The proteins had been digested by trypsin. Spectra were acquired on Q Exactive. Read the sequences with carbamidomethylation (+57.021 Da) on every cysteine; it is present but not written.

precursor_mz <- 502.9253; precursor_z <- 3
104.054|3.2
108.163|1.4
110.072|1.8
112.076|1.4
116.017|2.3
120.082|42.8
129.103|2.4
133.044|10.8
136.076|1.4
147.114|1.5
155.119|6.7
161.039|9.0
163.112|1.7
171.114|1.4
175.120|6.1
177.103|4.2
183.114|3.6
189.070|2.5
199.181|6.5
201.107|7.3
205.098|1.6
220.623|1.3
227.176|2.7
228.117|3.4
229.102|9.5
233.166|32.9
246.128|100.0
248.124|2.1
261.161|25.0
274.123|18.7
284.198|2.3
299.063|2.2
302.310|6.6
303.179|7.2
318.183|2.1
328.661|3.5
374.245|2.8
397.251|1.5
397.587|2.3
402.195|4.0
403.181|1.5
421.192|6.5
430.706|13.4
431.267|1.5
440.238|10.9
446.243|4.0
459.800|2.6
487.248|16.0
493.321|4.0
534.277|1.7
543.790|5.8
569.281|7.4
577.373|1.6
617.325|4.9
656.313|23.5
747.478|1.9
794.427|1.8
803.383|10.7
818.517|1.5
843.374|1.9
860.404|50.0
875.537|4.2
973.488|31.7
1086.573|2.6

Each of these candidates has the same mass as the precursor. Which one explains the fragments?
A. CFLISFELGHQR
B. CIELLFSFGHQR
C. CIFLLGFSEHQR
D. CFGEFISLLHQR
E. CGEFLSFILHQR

It's C: CIFLLGFSEHQR.

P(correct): 0.99
Identified fragments:
- 110.072: imm H
- 120.082: imm F
- 133.044: a1+
- 171.114: LG internal
- 175.120: y1+
- 177.103: GF-CO internal
- 199.181: LL-CO internal
- 205.098: GF internal
- 220.623: y3++
- 227.176: LL internal
- 233.166: IF-CO internal
- 246.128: a2+
- 261.161: IF internal
- 274.123: b2+
- 284.198: LLG internal
- 303.179: y2+
- 318.183: LGF internal
- 328.661: y5++
- 374.245: IFL internal
- 402.195: y6++
- 403.181: b3-H2O+
- 421.192: b3+
- 430.706: y7++
- 431.267: FLLG internal
- 440.238: y3+
- 487.248: y8++
- 534.277: b4+
- 543.790: y9++
- 569.281: y4+
- 617.325: y10++
- 656.313: y5+
- 803.383: y6+
- 843.374: y7-NH3+
- 860.404: y7+
- 973.488: y8+
- 1086.573: y9+